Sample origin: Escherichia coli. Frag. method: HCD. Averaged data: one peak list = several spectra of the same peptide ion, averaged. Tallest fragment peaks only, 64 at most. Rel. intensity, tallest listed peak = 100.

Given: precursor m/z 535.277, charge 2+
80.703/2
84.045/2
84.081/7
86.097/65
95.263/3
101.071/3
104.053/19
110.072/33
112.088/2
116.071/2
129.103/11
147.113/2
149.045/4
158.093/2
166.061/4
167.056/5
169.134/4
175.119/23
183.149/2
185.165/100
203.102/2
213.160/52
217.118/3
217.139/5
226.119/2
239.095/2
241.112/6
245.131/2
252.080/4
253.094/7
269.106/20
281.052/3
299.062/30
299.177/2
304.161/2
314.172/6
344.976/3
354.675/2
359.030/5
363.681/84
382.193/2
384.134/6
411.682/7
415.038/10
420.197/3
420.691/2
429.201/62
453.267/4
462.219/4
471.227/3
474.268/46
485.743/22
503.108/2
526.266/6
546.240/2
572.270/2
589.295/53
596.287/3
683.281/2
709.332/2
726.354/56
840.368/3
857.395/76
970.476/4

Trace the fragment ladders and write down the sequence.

The neutral mass calculated from the precursor m/z 535.277 and charge 2+ is 1068.539 Da.

y ladder, starting at 19.018 for water plus a proton, read from the C-terminus:
y1 175.119: +156.101 = R
y2 304.161: +129.042 = E
y4 474.268: +170.107 = possibly A + V, or G + L/I
y5 589.295: +115.027 = D
y6 726.354: +137.059 = H
y7 857.395: +131.041 = M
y8 970.476: +113.081 = L/I
The gap from the last y ion to the whole peptide (MH+) is 99.07, which corresponds to V

b ladder, read from the N-terminal end, beginning with a proton (1.007):
b2 213.160: +212.153 = possibly L/I + V
b 596.287: +383.127 = an open gap

That gives VLMHD<gap 170.107>ER; these steps do not settle the rest. Leu and Ile weigh the same, so both are written L.

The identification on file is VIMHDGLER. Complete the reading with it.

170.107 Da is GL, whose residues add up to 170.106.
Whole peptide: calculated 1068.539 Da, measured 1068.539.

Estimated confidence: 0.99
Peak assignments: 175.119 (y1), 304.161 (y2), 474.268 (y4), 589.295 (y5), 726.354 (y6), 363.681 (y6^2+), 857.395 (y7), 429.201 (y7^2+), 970.476 (y8), 485.743 (y8^2+), 213.160 (b2), 596.287 (b5), 158.093 (y1-NH3), 572.270 (y5-NH3), 709.332 (y6-NH3), 354.675 (y6-H2O^2+), 840.368 (y7-NH3), 420.197 (y7-H2O^2+), 420.691 (y7-NH3^2+), 185.165 (a2), 217.139 (internal IM-CO), 241.112 (internal MH-CO), 245.131 (internal IM), 253.094 (internal HD), 269.106 (internal MH), 382.193 (internal IMH), 384.134 (internal MHD), 84.045 (immonium E-H2O), 86.097 (immonium L/I), 104.053 (immonium M), 110.072 (immonium H), 112.088 (immonium R-NH3)